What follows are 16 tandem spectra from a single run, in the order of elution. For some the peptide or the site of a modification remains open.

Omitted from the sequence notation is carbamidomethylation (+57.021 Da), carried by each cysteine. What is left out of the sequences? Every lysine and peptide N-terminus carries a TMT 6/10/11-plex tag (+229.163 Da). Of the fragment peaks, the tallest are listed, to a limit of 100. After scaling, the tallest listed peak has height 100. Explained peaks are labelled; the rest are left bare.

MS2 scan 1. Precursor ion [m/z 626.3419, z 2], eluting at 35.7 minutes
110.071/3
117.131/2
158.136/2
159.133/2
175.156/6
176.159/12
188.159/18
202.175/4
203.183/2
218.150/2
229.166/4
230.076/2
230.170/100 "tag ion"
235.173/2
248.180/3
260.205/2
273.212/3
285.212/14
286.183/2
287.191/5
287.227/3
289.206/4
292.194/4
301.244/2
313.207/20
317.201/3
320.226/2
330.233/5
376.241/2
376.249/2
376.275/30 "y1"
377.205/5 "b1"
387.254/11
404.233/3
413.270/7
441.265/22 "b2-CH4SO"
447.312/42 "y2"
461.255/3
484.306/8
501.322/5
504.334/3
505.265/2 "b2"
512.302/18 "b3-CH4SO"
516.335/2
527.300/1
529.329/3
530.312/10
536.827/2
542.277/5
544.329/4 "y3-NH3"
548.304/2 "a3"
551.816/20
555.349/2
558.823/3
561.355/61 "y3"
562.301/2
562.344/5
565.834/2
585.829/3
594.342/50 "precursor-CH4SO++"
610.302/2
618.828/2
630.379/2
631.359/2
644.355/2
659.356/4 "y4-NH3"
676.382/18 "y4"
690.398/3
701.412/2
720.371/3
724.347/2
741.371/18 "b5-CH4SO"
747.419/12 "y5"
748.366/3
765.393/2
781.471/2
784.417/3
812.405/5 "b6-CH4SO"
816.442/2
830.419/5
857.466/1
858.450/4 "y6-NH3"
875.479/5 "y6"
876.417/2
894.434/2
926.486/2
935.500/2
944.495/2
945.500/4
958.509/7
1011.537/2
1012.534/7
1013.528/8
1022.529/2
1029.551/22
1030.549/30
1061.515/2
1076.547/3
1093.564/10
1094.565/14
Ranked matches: {"M(+15.99)QAN(+0.98)NAK": "60%", "M(+15.99)QANN(+0.98)AK": "40%"}

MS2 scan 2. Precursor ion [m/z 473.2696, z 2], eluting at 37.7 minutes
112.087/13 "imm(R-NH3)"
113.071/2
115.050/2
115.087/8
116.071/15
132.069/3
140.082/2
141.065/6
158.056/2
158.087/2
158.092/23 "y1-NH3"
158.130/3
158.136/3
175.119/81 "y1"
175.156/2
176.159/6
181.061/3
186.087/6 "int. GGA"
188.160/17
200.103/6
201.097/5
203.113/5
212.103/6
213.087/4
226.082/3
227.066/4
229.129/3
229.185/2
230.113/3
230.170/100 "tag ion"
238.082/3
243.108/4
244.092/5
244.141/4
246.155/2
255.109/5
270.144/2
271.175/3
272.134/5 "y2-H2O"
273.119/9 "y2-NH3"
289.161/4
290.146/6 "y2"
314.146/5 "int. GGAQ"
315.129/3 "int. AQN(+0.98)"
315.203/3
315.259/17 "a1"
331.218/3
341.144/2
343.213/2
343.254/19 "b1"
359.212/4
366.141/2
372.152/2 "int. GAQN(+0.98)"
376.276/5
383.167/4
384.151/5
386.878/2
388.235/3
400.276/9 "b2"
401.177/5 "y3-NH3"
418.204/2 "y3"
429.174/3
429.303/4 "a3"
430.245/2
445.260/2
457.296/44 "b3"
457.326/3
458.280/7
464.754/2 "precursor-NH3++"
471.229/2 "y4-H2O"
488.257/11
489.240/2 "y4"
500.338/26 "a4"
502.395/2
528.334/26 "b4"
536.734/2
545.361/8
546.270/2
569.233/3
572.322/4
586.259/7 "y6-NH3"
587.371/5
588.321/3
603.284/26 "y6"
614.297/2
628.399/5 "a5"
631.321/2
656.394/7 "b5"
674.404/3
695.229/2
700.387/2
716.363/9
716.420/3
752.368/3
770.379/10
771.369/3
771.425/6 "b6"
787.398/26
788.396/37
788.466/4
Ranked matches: {"IGGAQN(+0.98)R": "99%"}
Chemical formula: C36[13C]4H69N12[15N]O13 | Bond coverage: 6 of 6

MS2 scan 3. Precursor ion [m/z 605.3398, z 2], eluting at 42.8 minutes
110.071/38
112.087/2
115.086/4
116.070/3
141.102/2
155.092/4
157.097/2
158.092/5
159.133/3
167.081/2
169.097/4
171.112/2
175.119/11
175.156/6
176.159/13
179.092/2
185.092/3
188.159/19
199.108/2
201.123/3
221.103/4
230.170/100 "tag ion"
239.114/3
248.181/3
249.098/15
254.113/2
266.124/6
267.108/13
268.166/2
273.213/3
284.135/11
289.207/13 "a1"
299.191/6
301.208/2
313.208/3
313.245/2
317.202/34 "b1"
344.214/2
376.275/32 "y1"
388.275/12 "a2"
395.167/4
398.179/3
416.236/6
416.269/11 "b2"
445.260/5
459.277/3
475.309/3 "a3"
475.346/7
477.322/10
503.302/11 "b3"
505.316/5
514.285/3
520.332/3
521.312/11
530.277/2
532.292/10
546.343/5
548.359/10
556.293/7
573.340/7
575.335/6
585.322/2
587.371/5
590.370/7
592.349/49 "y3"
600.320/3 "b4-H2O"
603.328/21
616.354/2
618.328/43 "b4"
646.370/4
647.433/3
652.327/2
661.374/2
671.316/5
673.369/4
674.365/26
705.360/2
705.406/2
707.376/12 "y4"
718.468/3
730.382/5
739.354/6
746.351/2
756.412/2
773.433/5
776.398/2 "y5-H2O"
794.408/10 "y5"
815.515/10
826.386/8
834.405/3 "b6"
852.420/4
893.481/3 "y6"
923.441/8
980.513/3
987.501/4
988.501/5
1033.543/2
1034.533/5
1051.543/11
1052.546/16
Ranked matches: {"SVSN(+0.98)TDK": "95%"}
Chemical formula: C45[13C]8H90N10[15N]2O19 | Bond coverage: 5 of 6

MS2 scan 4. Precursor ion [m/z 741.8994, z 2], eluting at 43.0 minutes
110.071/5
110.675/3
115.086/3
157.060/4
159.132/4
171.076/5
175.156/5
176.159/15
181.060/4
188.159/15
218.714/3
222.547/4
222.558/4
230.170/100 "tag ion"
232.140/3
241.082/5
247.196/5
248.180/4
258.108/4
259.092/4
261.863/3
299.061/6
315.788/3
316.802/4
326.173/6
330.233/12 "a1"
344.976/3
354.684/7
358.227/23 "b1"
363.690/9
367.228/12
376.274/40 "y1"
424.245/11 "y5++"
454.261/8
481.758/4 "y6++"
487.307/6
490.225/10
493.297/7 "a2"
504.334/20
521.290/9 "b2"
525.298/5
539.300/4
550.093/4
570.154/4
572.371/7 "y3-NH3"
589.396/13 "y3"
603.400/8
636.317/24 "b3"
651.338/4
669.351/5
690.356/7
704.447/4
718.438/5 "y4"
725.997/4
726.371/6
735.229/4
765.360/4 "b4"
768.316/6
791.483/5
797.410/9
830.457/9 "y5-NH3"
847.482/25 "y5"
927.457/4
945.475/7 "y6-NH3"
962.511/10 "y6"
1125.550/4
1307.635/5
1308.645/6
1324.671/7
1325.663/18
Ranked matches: {"QYN(+0.98)EEGRK": "99%"}
Chemical formula: C58[13C]8H105N15[15N]2O21 | Bond coverage: 6 of 7

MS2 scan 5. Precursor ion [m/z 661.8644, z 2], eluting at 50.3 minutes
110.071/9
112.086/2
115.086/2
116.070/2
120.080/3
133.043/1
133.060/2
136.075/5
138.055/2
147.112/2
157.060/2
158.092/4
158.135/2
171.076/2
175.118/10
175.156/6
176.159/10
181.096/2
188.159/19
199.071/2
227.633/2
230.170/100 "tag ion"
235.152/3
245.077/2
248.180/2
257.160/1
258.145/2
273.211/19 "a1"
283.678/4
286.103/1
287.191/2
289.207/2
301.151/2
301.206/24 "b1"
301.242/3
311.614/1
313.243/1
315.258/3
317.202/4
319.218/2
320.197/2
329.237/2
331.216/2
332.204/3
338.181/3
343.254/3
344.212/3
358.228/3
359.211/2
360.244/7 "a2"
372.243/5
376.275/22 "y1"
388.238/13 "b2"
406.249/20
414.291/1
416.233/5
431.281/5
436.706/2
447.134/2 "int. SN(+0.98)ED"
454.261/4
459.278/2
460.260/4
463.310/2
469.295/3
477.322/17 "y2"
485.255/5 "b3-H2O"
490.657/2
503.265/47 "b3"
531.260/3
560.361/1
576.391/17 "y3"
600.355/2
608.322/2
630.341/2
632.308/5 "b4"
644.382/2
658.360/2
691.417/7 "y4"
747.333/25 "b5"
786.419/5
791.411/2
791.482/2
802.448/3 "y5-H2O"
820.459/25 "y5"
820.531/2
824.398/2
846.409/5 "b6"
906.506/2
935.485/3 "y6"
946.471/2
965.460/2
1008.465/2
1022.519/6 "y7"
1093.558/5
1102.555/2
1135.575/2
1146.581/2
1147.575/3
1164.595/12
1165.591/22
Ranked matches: {"ASN(+0.98)EDVTK": "99%"}
Chemical formula: C50[13C]8H97N11[15N]2O21 | Bond coverage: 7 of 7

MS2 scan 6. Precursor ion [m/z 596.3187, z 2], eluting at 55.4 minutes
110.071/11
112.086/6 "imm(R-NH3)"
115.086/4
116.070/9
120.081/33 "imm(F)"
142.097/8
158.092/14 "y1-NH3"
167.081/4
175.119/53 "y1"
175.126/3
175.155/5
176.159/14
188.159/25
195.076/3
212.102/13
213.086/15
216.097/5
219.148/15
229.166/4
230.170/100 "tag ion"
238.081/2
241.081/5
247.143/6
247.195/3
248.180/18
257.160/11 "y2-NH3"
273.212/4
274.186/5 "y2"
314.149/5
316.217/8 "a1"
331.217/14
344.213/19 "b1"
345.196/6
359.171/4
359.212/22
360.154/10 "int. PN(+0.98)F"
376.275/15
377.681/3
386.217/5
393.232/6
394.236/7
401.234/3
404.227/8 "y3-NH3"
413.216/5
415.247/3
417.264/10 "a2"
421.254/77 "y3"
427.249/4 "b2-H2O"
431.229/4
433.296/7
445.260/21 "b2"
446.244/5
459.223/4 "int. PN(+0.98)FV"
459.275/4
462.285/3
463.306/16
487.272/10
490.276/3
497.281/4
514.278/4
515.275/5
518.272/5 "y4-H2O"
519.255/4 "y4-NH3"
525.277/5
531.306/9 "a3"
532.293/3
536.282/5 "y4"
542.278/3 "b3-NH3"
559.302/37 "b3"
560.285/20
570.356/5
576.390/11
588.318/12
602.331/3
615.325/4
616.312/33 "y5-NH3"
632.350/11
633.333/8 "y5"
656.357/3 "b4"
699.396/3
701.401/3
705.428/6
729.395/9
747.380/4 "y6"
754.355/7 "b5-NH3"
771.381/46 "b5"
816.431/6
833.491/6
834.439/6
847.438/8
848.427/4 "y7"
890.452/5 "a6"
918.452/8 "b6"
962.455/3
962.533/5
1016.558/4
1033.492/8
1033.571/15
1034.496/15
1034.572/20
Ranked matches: {"NTNPN(+0.98)FVR": "99%"}
Chemical formula: C49[13C]4H83N14[15N]O16 | Bond coverage: 7 of 7

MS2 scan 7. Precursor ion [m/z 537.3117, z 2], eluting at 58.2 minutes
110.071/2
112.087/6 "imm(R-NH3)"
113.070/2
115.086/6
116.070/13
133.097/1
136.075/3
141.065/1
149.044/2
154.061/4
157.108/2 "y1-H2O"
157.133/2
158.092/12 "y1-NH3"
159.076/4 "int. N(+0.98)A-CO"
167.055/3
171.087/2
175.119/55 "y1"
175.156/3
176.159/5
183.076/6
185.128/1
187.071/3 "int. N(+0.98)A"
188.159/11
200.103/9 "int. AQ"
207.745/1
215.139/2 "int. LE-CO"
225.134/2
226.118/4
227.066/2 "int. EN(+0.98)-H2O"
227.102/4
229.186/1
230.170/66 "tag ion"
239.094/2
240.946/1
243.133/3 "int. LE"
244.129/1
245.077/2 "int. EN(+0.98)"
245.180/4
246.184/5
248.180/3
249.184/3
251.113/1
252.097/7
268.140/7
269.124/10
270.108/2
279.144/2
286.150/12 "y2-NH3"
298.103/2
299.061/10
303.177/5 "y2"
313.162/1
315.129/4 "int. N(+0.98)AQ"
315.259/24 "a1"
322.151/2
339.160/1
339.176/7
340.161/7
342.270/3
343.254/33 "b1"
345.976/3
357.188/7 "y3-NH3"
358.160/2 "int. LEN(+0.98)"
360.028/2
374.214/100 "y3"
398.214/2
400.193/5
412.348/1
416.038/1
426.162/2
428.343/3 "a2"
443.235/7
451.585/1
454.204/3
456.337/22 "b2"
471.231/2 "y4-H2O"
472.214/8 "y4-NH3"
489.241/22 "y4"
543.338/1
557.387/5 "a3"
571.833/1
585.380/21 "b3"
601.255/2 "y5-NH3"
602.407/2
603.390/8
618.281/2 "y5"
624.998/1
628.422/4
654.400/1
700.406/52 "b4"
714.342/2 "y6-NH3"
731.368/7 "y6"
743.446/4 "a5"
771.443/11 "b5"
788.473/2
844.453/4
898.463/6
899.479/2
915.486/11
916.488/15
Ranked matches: {"ILEN(+0.98)AQR": "99%"}
Chemical formula: C43[13C]4H81N12[15N]O15 | Bond coverage: 6 of 6

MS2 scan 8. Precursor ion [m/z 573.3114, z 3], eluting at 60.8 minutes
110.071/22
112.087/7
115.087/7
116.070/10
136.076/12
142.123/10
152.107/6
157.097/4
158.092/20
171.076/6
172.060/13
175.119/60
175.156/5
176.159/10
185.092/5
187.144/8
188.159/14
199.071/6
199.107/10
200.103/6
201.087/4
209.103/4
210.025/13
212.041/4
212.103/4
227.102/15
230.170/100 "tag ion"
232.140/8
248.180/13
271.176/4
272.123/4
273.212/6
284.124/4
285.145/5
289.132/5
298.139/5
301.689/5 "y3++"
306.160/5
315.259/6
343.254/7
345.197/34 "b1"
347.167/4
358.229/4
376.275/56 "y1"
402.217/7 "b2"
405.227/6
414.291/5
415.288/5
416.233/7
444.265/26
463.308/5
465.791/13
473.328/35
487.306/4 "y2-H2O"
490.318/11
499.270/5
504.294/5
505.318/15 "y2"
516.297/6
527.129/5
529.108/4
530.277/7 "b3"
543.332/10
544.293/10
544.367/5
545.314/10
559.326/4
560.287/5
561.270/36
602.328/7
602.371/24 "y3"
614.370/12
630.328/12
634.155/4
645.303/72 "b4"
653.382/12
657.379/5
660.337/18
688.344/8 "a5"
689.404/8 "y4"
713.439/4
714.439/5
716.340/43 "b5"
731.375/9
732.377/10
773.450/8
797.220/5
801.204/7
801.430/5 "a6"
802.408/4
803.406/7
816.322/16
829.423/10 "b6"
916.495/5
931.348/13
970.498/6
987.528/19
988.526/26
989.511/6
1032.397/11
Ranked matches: {"DGQDAIAQSPEK with an M+1 precursor": "99%"}
Chemical formula: C67[13C]8H123N17[15N]2O26 | Bond coverage: 10 of 11

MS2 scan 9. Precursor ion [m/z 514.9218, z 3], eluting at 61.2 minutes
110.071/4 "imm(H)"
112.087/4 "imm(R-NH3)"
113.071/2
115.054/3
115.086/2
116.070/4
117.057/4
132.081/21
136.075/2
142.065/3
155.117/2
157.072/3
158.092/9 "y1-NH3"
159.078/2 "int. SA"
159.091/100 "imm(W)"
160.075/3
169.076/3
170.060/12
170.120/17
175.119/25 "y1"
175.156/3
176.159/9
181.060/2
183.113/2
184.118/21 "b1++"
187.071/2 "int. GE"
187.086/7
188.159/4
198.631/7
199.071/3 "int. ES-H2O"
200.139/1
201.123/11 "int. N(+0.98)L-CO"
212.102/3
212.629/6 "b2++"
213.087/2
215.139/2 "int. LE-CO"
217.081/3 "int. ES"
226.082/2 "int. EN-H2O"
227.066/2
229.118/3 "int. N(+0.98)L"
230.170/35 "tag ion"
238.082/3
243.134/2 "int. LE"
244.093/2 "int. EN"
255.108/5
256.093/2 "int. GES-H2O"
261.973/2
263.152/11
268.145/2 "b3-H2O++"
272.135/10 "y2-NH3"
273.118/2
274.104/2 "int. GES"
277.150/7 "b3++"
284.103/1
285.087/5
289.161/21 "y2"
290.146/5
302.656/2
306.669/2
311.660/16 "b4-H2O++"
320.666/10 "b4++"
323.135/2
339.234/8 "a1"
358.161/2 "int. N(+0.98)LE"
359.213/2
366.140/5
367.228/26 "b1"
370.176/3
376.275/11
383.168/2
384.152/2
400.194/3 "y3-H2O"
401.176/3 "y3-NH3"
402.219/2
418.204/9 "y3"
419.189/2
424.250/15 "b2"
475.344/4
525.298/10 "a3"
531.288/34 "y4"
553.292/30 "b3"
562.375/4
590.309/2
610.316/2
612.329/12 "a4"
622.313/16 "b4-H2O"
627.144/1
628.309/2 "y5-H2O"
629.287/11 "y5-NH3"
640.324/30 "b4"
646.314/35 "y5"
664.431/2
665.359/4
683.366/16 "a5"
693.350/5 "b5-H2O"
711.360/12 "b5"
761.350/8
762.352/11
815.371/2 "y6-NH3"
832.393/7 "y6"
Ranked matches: {"HGESAWN(+0.98)LENR": "98%"}
Chemical formula: C63[13C]4H100N19[15N]O22 | Bond coverage: 10 of 10

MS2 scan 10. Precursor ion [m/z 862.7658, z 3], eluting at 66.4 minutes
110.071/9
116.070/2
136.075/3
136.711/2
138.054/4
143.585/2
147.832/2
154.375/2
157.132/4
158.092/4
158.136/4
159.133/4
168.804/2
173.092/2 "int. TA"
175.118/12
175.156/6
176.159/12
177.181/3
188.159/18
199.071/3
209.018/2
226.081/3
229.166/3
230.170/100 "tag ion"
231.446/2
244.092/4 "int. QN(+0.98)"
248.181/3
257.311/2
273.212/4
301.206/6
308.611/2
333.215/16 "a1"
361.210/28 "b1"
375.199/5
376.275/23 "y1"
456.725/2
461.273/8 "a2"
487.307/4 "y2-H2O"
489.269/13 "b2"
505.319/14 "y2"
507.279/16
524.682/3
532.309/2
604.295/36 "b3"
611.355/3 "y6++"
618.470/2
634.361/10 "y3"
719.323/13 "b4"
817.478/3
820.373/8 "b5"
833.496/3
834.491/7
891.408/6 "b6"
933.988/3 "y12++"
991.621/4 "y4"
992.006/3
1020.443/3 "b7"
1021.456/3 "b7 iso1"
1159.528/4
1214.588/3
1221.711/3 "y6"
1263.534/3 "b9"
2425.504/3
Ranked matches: {"MQN(+0.98)DTAENETTEKEEK with an M+1 precursor": "90%"}
Chemical formula: C98[13C]12H180N23[15N]3O42S | Bond coverage: 13 of 15

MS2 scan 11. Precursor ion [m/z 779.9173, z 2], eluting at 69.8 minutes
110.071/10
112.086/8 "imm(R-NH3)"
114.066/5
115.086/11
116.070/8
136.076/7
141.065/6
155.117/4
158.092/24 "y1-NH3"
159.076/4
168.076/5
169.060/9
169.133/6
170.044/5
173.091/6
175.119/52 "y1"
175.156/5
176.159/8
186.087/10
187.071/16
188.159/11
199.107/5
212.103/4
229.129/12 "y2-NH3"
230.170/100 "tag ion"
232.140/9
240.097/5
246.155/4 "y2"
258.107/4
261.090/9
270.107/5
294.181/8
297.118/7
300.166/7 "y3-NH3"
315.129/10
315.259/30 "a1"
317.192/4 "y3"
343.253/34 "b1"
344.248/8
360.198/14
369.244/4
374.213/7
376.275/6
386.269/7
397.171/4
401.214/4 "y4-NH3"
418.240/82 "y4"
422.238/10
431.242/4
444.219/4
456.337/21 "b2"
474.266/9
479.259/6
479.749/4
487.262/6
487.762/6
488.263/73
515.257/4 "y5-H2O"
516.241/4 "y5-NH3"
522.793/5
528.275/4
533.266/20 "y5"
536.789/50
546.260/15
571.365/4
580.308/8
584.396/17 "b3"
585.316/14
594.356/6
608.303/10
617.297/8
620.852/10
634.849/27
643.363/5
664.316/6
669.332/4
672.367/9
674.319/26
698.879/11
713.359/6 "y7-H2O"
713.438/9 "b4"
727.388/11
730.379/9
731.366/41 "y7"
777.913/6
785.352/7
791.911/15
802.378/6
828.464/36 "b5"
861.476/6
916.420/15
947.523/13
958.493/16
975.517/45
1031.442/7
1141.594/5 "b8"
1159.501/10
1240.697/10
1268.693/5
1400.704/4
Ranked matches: {"ILQEDPTN(+0.98)TAAR": "99%"}
Chemical formula: C63[13C]4H112N17[15N]O24 | Bond coverage: 10 of 11

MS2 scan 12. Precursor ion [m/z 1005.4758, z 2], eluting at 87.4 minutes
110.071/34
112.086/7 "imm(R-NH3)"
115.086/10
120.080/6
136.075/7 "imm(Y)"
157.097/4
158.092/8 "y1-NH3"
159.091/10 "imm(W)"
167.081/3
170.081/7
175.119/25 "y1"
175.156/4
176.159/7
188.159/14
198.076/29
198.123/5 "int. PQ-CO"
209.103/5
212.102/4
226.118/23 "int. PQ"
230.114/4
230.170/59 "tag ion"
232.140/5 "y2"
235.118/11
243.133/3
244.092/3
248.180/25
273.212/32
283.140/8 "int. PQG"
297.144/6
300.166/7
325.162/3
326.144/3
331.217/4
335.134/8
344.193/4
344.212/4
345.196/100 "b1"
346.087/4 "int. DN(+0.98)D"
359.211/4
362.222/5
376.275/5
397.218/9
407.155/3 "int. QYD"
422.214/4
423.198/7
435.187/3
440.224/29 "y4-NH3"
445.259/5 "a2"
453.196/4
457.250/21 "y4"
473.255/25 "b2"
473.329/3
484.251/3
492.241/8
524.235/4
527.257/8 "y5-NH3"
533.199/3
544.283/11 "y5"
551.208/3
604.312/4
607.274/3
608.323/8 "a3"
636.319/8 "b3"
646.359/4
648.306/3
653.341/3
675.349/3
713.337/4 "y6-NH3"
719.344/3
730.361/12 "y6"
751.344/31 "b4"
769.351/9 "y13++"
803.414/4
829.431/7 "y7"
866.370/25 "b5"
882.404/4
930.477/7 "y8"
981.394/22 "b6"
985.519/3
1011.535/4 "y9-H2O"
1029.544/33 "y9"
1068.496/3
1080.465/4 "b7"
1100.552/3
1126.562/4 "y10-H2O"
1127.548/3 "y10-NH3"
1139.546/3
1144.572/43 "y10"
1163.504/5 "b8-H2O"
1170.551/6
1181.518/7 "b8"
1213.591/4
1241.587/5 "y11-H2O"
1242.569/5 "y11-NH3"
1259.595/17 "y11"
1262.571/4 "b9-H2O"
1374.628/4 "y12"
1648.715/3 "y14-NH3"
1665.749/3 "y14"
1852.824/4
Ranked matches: {"N(+0.98)QYDN(+0.98)DVTVWSPQGR": "99%"}
Chemical formula: C84[13C]4H129N22[15N]O31 | Bond coverage: 13 of 14

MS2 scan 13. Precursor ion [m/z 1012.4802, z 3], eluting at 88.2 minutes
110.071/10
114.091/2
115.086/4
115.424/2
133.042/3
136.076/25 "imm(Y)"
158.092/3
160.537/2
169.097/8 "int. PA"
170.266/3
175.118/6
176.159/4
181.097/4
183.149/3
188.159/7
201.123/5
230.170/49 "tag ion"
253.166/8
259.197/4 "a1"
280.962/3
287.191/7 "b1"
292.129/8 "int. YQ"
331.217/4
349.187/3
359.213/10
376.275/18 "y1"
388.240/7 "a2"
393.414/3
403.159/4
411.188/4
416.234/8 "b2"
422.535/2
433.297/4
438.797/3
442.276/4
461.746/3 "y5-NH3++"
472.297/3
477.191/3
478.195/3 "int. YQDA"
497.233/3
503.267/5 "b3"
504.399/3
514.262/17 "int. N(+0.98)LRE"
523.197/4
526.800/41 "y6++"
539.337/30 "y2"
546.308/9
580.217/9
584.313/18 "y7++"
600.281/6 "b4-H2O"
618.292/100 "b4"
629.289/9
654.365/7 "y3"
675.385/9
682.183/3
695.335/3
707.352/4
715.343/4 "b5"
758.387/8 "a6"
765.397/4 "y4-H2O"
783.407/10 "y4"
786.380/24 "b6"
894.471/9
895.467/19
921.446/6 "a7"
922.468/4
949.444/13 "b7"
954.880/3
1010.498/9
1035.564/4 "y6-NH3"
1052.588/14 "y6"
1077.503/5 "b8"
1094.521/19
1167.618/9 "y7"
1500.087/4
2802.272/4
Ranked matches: {"GESDPAYQQYQDAAN(+0.98)N(+0.98)LREDYK": "90%"}
Chemical formula: C125[13C]8H197N31[15N]2O48 | Bond coverage: 14 of 21

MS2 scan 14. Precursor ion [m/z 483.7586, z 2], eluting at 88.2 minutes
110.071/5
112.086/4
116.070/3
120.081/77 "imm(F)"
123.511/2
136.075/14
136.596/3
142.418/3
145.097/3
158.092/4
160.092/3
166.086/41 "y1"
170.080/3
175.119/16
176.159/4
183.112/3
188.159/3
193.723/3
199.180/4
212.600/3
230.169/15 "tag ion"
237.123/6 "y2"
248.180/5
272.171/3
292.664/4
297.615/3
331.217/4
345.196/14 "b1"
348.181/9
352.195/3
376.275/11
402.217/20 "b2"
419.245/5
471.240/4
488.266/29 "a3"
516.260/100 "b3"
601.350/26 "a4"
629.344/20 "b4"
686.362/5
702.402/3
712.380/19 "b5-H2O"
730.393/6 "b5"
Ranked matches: {"N(+0.98)GNLTAF": "99%"}
Chemical formula: C40[13C]4H68N9[15N]O14 | Bond coverage: 6 of 6

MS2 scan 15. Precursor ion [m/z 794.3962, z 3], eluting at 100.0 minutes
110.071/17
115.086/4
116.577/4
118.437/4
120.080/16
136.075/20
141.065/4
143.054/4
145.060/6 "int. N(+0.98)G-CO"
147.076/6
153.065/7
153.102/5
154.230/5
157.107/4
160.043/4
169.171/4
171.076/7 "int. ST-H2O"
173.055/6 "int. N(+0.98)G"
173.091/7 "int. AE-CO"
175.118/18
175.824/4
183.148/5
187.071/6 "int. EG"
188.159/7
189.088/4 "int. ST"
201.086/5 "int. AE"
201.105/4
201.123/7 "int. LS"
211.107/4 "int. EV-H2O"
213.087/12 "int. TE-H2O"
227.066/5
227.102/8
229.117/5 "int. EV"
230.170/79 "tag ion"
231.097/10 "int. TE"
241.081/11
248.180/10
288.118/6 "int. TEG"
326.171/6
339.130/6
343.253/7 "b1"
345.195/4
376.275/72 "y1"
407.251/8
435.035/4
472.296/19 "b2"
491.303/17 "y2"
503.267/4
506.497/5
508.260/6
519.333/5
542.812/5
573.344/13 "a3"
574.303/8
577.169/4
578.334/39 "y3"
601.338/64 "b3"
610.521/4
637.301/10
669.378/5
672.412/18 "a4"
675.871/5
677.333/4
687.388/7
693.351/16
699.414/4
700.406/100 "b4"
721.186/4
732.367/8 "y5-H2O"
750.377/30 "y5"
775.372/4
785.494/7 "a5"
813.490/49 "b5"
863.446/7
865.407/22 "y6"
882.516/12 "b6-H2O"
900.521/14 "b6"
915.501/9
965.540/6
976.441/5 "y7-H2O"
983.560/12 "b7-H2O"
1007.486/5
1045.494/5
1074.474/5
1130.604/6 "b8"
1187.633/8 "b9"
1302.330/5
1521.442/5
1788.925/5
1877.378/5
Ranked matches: {"LEEVLSTEGAEEN(+0.98)GN(+0.98)SDK": "90%"}
Chemical formula: C93[13C]8H163N21[15N]2O42 | Bond coverage: 13 of 17

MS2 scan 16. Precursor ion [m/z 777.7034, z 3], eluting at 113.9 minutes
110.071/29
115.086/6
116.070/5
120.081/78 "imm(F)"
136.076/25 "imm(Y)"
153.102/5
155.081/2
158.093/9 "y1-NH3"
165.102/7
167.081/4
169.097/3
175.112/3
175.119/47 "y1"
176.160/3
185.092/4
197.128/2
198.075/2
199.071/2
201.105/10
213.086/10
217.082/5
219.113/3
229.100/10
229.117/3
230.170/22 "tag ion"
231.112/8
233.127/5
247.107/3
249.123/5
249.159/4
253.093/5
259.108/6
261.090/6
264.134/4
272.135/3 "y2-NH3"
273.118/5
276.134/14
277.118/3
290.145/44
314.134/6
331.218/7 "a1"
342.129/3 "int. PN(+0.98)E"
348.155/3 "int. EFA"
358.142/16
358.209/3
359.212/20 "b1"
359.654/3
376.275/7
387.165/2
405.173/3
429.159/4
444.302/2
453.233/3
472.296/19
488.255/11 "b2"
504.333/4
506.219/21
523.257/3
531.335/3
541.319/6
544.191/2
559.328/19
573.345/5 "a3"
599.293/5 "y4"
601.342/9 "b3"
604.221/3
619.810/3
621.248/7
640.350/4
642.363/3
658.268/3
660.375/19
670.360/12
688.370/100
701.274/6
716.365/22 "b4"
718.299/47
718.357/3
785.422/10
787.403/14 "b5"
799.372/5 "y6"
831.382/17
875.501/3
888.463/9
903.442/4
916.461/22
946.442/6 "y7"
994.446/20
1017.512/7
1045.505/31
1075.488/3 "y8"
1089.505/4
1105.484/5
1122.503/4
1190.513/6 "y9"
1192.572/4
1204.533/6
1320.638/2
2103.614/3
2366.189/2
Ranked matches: {"EELN(+0.98)AISGPN(+0.98)EFAEFYNR": "98%"}
Chemical formula: C101[13C]4H152N23[15N]O36 | Bond coverage: 11 of 17
Probably mixed in: ELSEPM(+15.99)EFQYLPDTDDR, charge 3, m/z 777.36; its peaks: y2 290.15, y3 405.17, b2 472.30, y4 506.22, b3 559.33, y5 621.25, b4 688.37, y6 718.30, b5 785.42, y7 831.38, y8 994.45, y9 1122.50

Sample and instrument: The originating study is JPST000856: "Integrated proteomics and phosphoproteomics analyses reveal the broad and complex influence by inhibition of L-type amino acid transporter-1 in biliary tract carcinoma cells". Source species: Homo sapiens. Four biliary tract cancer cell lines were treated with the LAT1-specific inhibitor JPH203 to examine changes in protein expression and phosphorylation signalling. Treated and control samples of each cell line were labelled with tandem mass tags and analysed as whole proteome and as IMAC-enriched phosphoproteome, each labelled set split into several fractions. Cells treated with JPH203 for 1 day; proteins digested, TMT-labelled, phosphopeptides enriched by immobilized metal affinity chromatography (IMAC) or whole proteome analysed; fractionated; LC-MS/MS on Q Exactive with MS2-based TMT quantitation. Conditions of this sample: strain: KKU-100; material: biliary tract cancer cells; extract: whole proteome. Peptides were generated by digestion with trypsin. The spectra were recorded on Q Exactive.